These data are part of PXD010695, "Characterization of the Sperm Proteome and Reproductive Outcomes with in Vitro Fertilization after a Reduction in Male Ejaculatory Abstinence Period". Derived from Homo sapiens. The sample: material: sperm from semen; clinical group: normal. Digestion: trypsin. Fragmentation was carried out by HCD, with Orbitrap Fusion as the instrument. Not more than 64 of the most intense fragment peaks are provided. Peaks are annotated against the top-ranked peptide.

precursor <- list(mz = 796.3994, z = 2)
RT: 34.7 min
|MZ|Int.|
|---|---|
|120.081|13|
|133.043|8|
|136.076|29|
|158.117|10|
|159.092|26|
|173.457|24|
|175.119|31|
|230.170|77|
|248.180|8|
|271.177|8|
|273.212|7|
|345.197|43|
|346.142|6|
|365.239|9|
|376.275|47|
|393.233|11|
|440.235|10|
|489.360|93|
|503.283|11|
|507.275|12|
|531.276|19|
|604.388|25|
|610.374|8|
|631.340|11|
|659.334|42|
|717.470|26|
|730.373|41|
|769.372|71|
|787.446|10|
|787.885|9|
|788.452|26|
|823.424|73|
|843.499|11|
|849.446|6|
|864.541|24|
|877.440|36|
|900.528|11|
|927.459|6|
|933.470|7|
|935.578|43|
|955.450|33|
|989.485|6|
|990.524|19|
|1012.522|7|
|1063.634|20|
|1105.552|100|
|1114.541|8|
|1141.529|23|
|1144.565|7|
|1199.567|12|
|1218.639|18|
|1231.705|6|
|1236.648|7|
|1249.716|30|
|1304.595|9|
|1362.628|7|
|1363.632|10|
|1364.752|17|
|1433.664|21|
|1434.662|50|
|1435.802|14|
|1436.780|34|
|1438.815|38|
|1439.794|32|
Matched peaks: y1 = 175.12 | y5 = 823.42 | y8 = 1199.57 | b1 = 393.23 | b2 = 507.28 | b4 = 769.37 | b5 = 955.45 | b6 = 1141.53 | b7 = 1304.60 | y2-NH3 = 271.18 | a1 = 365.24 | a5 = 927.46 | precursor-NH3 2+ = 787.89 | Imm-F = 120.08 | Imm-Y = 136.08 | Imm-W = 159.09 | intact tag = 230.17
Interpretation: (tmt)-YNFDWWYLR [secure]
Modified residues: a TMT 6/10/11-plex tag on the N-terminus
Calculated monoisotopic mass: 1590.7822 Da
Matched intensity: 30%
Bond coverage: 7 of 8
Source protein: Angiotensin-converting enzyme (ACE, P12821)
Residues: 488-496
Taxon: Homo sapiens
Precursor neutral mass: 1590.784 Da
Order not fixed by the main ion series: F3-D4